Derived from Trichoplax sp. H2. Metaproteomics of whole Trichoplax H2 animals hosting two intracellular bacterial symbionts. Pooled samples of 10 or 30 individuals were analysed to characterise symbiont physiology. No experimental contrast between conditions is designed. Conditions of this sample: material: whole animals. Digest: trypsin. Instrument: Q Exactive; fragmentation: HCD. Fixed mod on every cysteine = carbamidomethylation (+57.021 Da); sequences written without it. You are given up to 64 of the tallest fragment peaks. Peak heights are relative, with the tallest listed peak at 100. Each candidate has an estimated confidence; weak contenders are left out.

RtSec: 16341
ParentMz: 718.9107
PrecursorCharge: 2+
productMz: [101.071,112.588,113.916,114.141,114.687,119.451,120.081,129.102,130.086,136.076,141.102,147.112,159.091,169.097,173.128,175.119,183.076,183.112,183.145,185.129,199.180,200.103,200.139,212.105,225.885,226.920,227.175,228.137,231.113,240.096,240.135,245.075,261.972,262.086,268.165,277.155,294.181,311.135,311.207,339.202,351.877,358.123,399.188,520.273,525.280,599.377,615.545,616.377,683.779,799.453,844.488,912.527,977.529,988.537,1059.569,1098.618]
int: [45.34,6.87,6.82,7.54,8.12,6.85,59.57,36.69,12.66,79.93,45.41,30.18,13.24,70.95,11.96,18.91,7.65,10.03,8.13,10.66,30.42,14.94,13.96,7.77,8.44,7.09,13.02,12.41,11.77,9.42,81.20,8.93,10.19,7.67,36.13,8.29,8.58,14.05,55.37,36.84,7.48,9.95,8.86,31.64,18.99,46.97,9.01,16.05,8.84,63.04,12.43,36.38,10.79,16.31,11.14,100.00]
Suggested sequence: APAVWIAEPELLK, 99%
Elemental formula: C69H109N15O18
Monoisotopic mass: 1435.8075 Da
Matched intensity: 54%
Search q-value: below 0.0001
Measured neutral mass: 1435.807 Da
Order not fixed by the main ion series: A1-P2, A7-E8, P9-L12
Assigned peaks: {"y9": 1098.62, "b3": 240.14, "b2": 169.10, "y7": 799.45, "a4": 311.21, "y5": 599.38, "a2": 141.10, "b4": 339.20, "y1-H2O": 129.10, "internal-PAV": 268.17, "internal-LL-CO": 199.18, "y1": 147.11, "b5": 525.28, "Imm-W": 159.09, "internal-LL": 227.18, "y1-NH3": 130.09, "internal-IA": 185.13}